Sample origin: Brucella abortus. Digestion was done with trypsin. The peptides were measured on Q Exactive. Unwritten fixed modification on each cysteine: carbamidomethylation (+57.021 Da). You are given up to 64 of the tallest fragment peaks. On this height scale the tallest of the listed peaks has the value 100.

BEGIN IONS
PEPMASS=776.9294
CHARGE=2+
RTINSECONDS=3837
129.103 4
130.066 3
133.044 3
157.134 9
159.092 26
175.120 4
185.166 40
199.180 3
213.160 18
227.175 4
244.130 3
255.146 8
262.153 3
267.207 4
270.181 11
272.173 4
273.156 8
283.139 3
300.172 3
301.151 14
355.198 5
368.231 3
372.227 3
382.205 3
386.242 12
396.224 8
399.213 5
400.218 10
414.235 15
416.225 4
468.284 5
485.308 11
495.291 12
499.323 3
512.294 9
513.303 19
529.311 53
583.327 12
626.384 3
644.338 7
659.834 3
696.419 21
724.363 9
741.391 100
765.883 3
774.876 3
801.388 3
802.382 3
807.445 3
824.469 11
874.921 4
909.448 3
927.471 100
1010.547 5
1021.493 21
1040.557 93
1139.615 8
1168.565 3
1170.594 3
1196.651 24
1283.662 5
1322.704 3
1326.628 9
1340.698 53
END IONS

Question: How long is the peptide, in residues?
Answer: The peptide has 15 residues.

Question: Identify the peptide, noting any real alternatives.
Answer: LVGSGVIWPDLGSPR, confident

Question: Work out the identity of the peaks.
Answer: imm. W (159.092); y1 (175.120); a2 (185.166); b2 (213.160); internal VGS (244.130); y2-NH3 (255.146); b3 (270.181); y2 (272.173); internal IW (300.172); internal VGSG (301.151); internal LGSP (355.198); a5 (386.242); b5-H2O (396.224); b5 (414.235); y4 (416.225); a6 (485.308); b6-H2O (495.291); b6 (513.303); y5 (529.311); b7 (626.384); y6 (644.338); y7-NH3 (724.363); y7 (741.391); y8 (927.471); y9 (1040.557); y10 (1139.615); y11 (1196.651); y13 (1340.698)

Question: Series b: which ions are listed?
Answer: b2, b3, b5, b6 and b7.